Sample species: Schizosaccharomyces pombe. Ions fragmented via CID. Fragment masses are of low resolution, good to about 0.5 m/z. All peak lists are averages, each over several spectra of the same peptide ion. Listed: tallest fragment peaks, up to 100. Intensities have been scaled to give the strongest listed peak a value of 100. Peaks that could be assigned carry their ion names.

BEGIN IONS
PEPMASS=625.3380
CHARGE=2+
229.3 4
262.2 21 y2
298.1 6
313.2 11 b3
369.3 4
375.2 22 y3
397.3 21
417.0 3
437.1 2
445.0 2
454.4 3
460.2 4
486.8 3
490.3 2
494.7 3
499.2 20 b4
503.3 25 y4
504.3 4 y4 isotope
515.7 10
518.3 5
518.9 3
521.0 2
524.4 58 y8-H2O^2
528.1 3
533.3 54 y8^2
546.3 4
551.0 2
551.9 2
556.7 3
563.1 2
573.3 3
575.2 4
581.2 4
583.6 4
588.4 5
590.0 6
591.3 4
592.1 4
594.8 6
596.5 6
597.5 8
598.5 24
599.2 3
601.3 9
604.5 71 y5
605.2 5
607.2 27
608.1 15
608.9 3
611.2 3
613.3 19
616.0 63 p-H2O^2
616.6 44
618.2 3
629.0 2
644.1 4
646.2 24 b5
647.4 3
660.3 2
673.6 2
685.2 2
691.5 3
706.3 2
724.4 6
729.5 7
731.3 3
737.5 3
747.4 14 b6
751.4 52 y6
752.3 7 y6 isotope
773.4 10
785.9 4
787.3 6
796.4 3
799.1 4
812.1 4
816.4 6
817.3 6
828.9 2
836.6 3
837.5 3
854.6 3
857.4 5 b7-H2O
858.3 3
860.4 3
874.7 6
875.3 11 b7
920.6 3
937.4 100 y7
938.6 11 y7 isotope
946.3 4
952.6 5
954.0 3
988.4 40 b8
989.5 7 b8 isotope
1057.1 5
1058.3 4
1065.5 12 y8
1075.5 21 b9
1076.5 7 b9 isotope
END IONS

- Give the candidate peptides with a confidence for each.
  * ALQWFTQLSR - near certain